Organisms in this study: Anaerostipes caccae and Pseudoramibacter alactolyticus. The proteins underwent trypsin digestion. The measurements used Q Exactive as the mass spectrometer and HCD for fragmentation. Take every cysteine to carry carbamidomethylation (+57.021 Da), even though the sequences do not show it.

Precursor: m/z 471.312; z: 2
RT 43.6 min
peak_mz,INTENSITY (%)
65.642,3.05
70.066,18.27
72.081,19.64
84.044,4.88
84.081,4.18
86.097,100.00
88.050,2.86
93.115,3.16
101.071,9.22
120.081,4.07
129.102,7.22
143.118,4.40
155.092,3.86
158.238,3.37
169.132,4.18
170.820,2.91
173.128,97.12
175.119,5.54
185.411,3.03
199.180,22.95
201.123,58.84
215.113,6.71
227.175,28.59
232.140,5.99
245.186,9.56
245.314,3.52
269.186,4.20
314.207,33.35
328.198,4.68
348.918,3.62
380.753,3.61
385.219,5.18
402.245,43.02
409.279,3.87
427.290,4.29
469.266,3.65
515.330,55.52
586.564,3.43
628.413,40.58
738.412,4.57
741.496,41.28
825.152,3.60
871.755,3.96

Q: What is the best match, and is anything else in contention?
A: SILLIGLGR
Match confidence: confident

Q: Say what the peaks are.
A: 86.10 [immonium L/I]; 173.13 [a2]; 175.12 [y1]; 199.18 [int(IL-28)]; 201.12 [b2]; 215.11 [y2-17]; 227.18 [int(IL)]; 232.14 [y2]; 314.21 [b3]; 328.20 [y3-17]; 385.22 [y4-17]; 402.25 [y4]; 409.28 [b4-18]; 427.29 [b4]; 515.33 [y5]; 628.41 [y6]; 741.50 [y7]